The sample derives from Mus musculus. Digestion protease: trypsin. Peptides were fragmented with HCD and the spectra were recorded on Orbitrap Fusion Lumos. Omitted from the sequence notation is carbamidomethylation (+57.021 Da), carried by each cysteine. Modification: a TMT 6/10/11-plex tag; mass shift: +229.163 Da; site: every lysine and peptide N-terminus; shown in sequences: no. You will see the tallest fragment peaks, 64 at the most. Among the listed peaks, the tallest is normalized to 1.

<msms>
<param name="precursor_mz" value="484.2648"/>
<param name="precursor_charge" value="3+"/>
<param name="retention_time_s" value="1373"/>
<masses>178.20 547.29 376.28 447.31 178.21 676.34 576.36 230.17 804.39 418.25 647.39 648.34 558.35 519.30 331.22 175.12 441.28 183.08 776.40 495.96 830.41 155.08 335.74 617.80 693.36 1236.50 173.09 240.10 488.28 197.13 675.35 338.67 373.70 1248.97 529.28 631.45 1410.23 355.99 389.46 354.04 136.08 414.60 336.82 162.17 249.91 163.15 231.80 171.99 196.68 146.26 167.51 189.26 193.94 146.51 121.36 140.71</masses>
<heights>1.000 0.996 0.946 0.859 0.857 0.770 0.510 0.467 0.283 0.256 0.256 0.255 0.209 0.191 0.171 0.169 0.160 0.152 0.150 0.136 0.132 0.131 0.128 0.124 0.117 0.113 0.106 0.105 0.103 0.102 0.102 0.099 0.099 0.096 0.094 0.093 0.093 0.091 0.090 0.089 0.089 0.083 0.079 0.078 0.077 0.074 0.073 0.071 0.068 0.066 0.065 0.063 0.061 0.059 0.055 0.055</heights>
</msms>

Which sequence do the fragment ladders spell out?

Precursor m/z = 484.2648, charge = 3+, neutral mass = 1449.773 Da.

Beginning at water plus a proton (19.018), read the y ions from the C-terminus:
y1 376.28: +357.26 = K(+229.16)
y2 447.31: +71.03 = A
y3 576.36: +129.05 = E
y4 647.39: +71.03 = A
End of the y ladder to MH+: 803.39 = residues left unassigned

The b ladder begins at 1.007 (a proton) and is read from the N-terminus:
b1 331.22: +330.21 = T with the terminal +229.16
b2 418.25: +87.03 = S
b3 547.29: +129.04 = E
b4 676.34: +129.05 = E
b5 804.39: +128.05 = Q

The matching peptide is TSEEQAEAK; 1449.772 Da is its calculated mass.

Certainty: 0.99
Annotated peaks: 376.28 is y1 +K | 447.31 is y2 +A | 576.36 is y3 +E | 647.39 is y4 +A | 331.22 is b1 +T | 418.25 is b2 +S | 547.29 is b3 +E | 676.34 is b4 +E | 804.39 is b5 +Q | 558.35 is y3-H2O | 529.28 is b3-H2O | 519.30 is a3 | 648.34 is a4 | 776.40 is a5 | 230.17 is intact tag